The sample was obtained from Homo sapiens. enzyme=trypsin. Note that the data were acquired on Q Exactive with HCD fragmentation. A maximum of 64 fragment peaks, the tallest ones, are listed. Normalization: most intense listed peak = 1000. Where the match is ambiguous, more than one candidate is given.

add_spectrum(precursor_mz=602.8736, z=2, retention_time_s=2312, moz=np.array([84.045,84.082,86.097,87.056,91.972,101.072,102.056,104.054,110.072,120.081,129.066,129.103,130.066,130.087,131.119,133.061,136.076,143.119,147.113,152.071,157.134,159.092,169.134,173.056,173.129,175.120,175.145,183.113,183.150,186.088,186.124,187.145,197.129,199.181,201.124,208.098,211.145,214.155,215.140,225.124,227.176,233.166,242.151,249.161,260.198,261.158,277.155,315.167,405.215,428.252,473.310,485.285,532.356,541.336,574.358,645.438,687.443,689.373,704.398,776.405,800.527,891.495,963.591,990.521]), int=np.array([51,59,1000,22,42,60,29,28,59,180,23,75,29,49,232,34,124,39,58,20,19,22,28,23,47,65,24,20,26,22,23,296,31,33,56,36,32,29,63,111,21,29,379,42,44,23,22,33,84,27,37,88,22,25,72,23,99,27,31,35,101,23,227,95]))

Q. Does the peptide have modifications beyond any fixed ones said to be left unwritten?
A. No, none.

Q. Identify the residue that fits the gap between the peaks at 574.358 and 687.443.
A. Between the peaks lies a gap of 113.085, matching leucine or isoleucine (L/I), for which the residue mass is 113.084.

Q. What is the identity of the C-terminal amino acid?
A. Lysine [K].

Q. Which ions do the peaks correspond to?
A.
- y1 +K, 147.113
- y2 +L, 260.198
- y4 +NV, 473.310
- y5 +T, 574.358
- y6 +I, 687.443
- y7 +I, 800.527
- y8 +Y, 963.591
- b2 +LQ, 242.151
- b3 +Y, 405.215
- y1-H2O, 129.103
- y1-NH3, 130.087
- b2-NH3, 225.124
- a2, 214.155
- internal-IT-CO, 187.145
- internal-IT-H2O, 197.129
- internal-II-CO, 199.181
- internal-IT, 215.140
- internal-II, 227.176
- internal-YI-CO, 249.161
- internal-YI, 277.155
- internal-TNV, 315.167
- internal-ITNV, 428.252
- immonium Q-NH3, 84.045
- immonium K-NH3, 84.082
- immonium L/I, 86.097
- immonium N, 87.056
- immonium Q, 101.072
- immonium Y, 136.076

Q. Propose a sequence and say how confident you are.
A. LQYIITNVLK
Confidence: very high, 99%
Competing matches: -

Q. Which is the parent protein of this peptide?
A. Ubiquitin-conjugating enzyme E2 variant 3 (UEVLD, Q8IX04), residues 326 to 335.

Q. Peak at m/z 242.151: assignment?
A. The ion b2 accounts for m/z 242.151: the first 2 residues (LQ), charge 1+.

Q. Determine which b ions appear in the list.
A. b2 and b3.

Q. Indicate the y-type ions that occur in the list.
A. y1, y2, y4, y5, y6, y7 and y8.